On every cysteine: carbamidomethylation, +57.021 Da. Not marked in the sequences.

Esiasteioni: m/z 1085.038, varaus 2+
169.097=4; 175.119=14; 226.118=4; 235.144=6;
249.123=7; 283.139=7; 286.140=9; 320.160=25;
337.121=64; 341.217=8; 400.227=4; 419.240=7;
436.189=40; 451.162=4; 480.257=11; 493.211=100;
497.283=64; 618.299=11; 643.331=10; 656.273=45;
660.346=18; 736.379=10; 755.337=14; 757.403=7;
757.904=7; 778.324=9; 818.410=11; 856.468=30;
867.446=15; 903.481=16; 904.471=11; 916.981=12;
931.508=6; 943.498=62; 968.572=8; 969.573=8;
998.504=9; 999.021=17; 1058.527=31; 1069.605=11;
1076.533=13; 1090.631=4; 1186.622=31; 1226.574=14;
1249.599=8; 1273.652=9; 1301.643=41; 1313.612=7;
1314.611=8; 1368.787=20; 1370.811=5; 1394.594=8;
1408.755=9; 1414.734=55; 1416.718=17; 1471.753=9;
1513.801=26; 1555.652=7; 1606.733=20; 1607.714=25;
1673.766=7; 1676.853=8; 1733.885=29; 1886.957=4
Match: (+42.01)-MYVGYVLDKDSPVYPGPAR
Probability correct: 0.99
PTMs: acetylation on the N-terminus; Molecular formula: C100H149N23O29S; Bond coverage: 15 of 18; From protein: Homeobox protein CDX-1 (CDX1, P47902); Position in protein: 1-19; Taxon: Homo sapiens; Precursor neutral mass: 2168.061 Da; Order not fixed by the main ion series: P12-V13, G16-A18
Fragment ions: 169.097 -> PA internal; 175.119 -> y1; 226.118 -> GPA internal; 320.160 -> YVG internal; 337.121 -> b2; 400.227 -> y4; 436.189 -> b3; 480.257 -> y5-NH3; 493.211 -> b4; 497.283 -> y5; 656.273 -> b5; 660.346 -> y6; 755.337 -> b6; 757.403 -> y14++; 757.904 -> y14++ isotope; 856.468 -> y8; 867.446 -> y16++; 916.981 -> y17++; 943.498 -> y9; 998.504 -> y18++; 1058.527 -> y10; 1076.533 -> precursor-NH3++; 1186.622 -> y11; 1226.574 -> b10; 1301.643 -> y12; 1313.612 -> b11; 1314.611 -> b11 isotope; 1414.734 -> y13; 1513.801 -> y14; 1676.853 -> y15; 1733.885 -> y16

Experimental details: The sample under study is from Homo sapiens. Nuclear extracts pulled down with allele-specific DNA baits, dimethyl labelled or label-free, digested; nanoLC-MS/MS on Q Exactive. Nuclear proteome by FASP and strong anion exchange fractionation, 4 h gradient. Sample details: strain: LoVo. Peptides were produced with trypsin as the protease. Fragmentation by HCD.